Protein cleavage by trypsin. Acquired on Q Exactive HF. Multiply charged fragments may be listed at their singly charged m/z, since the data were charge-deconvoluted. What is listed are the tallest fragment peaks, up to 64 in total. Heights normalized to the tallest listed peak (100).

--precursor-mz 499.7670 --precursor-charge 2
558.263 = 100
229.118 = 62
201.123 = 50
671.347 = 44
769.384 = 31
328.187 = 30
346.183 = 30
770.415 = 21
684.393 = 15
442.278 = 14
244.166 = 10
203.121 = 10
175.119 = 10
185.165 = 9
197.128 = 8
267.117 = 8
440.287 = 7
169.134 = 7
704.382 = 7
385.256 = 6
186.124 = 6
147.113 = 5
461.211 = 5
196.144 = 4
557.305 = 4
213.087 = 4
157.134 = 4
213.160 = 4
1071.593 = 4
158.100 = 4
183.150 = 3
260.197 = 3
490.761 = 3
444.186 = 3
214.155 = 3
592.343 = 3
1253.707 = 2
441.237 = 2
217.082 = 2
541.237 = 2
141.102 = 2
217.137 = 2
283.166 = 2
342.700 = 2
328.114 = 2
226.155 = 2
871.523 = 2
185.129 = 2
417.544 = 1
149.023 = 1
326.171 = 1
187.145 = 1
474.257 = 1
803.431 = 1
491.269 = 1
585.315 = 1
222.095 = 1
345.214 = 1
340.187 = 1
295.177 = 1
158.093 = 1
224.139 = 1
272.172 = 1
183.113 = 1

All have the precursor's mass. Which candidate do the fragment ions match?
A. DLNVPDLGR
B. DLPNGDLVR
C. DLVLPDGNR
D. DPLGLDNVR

Candidate C. Tally of matched b and y ions: 4 for A, 4 for B, 8 for C and 3 for D.

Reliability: 99%
What each peak is:
175.119,y1
346.183,y3
461.211,y4
558.263,y5
671.347,y6
770.415,y7
229.118,b2
328.187,b3
158.093,y1-NH3
444.186,y4-NH3
541.237,y5-NH3
201.123,a2
490.761,precursor-H2O++
185.165,LV-CO internal
213.087,PD internal
213.160,LV internal
326.171,LPD internal